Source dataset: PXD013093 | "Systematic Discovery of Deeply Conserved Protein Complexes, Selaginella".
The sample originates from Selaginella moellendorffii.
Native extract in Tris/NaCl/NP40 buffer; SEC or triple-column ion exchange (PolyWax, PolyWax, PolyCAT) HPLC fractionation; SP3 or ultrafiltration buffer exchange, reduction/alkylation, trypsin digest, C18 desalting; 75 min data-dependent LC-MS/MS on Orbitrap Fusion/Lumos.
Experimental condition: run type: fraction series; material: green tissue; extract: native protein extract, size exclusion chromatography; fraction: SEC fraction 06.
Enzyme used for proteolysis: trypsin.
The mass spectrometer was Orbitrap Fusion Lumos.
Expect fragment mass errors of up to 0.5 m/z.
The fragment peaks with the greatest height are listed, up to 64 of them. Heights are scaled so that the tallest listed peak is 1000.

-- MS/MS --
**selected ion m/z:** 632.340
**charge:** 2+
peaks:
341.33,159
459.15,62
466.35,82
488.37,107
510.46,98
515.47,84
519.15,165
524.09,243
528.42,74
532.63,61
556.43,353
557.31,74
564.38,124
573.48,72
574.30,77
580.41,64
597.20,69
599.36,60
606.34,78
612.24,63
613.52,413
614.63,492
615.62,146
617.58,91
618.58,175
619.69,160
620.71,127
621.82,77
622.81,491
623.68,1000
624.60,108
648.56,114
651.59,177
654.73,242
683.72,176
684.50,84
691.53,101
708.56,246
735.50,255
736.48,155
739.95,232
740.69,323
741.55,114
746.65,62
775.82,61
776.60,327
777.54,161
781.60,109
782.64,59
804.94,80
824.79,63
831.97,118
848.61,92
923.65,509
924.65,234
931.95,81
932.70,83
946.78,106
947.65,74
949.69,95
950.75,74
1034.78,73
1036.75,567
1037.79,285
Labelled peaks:
- 556.43: y6
- 613.52: y7
- 776.60: y8
- 923.65: y9
- 1036.75: y10
- 519.15: y10++
- 341.33: b3
- 488.37: b4
- 651.59: b5
- 708.56: b6
- 691.53: b6-NH3
- 623.68: parent-H2O++
- 557.31: y6 isotope
- 777.54: y8 isotope
- 924.65: y9 isotope
- 1037.79: y10 isotope
First choice: NIIFYGPPGTGK
Probability correct: 99%
Alternative assignments: none found
Modified residues: none
Matched intensity: 44%
Bonds covered: 5 of 11
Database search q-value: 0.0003
Measured neutral mass: 1262.665 Da